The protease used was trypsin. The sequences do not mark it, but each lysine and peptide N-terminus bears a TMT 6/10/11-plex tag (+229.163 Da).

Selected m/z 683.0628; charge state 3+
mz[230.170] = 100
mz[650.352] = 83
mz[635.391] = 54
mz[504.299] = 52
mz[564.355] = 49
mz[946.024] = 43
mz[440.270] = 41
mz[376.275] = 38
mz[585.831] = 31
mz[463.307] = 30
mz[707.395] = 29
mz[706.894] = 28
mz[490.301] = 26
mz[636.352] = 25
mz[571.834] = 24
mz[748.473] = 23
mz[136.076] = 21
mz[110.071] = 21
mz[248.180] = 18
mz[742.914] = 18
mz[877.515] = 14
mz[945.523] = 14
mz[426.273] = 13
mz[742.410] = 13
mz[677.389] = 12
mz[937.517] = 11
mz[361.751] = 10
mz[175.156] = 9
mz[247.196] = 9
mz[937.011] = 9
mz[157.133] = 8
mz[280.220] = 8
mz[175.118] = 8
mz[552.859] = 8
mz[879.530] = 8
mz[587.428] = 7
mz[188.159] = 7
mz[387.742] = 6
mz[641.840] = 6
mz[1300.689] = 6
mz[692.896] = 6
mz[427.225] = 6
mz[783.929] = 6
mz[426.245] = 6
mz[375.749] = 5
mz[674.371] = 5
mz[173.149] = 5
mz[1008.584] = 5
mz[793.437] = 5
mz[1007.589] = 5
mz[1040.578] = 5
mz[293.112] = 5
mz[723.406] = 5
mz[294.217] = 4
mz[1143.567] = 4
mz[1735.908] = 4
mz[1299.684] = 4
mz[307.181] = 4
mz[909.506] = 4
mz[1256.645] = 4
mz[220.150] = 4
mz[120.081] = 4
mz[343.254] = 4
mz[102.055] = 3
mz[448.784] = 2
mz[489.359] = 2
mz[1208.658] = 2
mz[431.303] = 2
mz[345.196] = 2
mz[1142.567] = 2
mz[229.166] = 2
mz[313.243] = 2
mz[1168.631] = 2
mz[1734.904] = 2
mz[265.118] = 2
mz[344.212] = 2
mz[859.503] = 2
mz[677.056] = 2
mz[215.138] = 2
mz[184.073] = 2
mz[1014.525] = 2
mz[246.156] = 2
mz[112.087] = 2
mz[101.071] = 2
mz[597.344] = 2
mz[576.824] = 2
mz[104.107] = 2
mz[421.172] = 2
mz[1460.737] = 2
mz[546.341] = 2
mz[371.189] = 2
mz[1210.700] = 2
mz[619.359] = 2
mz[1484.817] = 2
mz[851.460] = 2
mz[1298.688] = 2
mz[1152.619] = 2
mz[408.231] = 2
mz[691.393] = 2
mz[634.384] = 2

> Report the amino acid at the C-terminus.
Lysine, i.e. K.

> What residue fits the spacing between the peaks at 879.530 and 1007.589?
The distance between the peaks is 128.059, which fits the residue mass of glutamine (Q), 128.059.

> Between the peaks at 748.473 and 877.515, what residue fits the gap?
The residue matching the gap of 129.042 is glutamate (E), residue mass 129.043.

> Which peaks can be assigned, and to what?
y1 +K (376.28), y2 +S (463.31), y3 +T (564.36), y4 +A (635.39), y5 +L (748.47), y6 +E (877.52), y7 +Y (1040.58), y8 +Q (1168.63), y10 +YE (1460.74), b1 +K (587.43), b1 2+ (294.22), b2 2+ +Y (375.75), b3 +E (879.53), b3 2+ (440.27), b4 +Q (1007.59), b4 2+ (504.30), b5 2+ +Y (585.83), b6 +E (1299.68), b6 2+ (650.35), b7 2+ +L (706.89), b8 2+ +A (742.41), y3-H2O (546.34), y6-H2O (859.50), b5-H2O 2+ (576.82), b6-NH3 2+ (641.84), b9-H2O 2+ (783.93), prec-H2O 3+ (677.06), prec-NH3 3+ (677.39), internal YE-CO (265.12), internal YE (293.11), internal YEQ (421.17), immonium Q (101.07), immonium E (102.06), immonium Y (136.08), intact tag (230.17), b7 2+ iso1 (707.40), b8 2+ iso1 (742.91), b4 iso1 (1008.58), b6 iso1 (1300.69)

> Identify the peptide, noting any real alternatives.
{"KYEQYELATSK": "secure, 99%"}

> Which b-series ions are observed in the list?
b1, b2, b3, b4, b5, b6, b7 and b8.

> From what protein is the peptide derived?
Protein arginine N-methyltransferase (PF3D7_1361000, Q8ID96), residues 396 to 406.

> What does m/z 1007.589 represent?
m/z 1007.589, ion b4, the first 4 residues (KYEQ), charge 1+.

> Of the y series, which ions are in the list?
y1, y2, y3, y4, y5, y6, y7, y8 and y10.